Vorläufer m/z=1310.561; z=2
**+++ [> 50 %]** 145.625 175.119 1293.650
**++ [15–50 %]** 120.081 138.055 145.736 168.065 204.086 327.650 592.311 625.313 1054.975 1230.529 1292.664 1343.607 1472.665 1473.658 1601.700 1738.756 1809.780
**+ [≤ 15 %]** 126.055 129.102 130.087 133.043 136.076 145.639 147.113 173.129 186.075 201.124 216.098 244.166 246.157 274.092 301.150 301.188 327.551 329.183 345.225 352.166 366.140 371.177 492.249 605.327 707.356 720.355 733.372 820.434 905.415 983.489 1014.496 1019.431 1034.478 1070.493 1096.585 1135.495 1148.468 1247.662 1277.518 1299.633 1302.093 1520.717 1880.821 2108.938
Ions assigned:
  175.119 y1 +R
  625.313 y5
  1070.493 y9
  1230.529 y10 +C[Carbamidomethyl]
  1343.607 y11 +I
  1472.665 y12 +E
  1601.700 y13 +E
  1738.756 y14 +H
  1809.780 y15 +A
  905.415 y15++
  1880.821 y16 +A
  2108.938 y18 +PM
  1054.975 y18++
  352.166 b3 +FGF
  1019.431 b9
  1148.468 b10 +E
  1277.518 b11 +E
  371.177 int. PMAA
  120.081 F immonium
  133.043 C(cam) immonium
  136.076 Y immonium
  1473.658 y12 13C
Putative IDs:
* FGFC[Carbamidomethyl]PMAAHEEIC[Carbamidomethyl]TTNEGVMYR - 99%
Monoisotopic mass: 2619.1015 Da
Matched intensity: 36%
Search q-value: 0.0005
Protein: Fibronectin (FN1, P02751)
Residues: 458-479
Taxon: Homo sapiens
Precursor neutral mass: 2619.107 Da
Residues the ladder does not order: F1-F3, P5-M6, T14-E17, G18-Y21

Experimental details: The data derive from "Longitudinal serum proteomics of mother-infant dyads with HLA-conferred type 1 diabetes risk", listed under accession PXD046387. Origin (species): Homo sapiens. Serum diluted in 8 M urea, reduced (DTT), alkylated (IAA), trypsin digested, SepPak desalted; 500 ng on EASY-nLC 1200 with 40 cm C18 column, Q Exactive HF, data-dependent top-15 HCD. Sample details: material: cord blood serum; clinical group: HLA-conferred type 1 diabetes risk; time: birth. The protease here was trypsin. Instrument: Q Exactive HF, HCD.